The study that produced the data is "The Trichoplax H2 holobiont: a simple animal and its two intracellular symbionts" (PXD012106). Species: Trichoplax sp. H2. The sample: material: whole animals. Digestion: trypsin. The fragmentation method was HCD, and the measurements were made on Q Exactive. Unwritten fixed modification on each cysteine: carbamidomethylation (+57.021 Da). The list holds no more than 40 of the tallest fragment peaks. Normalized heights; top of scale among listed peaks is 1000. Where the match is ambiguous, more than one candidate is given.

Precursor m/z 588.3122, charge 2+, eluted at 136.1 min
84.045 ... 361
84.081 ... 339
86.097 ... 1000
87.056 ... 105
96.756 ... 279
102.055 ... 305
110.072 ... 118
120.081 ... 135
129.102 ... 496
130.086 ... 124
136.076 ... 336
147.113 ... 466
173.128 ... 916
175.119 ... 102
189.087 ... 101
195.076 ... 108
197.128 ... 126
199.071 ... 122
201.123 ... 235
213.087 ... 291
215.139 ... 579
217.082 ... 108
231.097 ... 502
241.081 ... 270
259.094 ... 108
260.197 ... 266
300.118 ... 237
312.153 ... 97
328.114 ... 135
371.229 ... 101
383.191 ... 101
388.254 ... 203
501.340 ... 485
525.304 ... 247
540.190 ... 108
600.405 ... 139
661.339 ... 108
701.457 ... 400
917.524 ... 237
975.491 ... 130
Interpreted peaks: 147.113 is y_1+ +K | 260.197 is y_2+ +L | 388.254 is y_3+ +Q | 501.340 is y_4+ +L | 600.405 is y_5+ +V | 701.457 is y_6+ +T | 917.524 is y_8+ +SE | 259.094 is b_2+ +EE | 129.102 is y_1-H2O+ | 130.086 is y_1-NH3+ | 371.229 is y_3-NH3+ | 241.081 is b_2-H2O+ | 328.114 is b_3-H2O+ | 102.055 is a_1+ | 231.097 is a_2+ | 173.128 is internal-TV-CO | 189.087 is internal-ES-CO | 199.071 is internal-ES-H2O | 201.123 is internal-TV | 217.082 is internal-ES | 84.045 is imm. E-H2O | 84.081 is imm. K-NH3 | 86.097 is imm. L/I
Best candidate: EESETVLQLK 99%
Chemical formula: C50H86N12O20
Theoretical neutral mass: 1174.6081 Da
Matched intensity: 70%
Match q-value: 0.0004
Protein: Serine/threonine-protein phosphatase (TRIADDRAFT_24726, B3RW45)
Order not fixed by the main ion series: S3-E4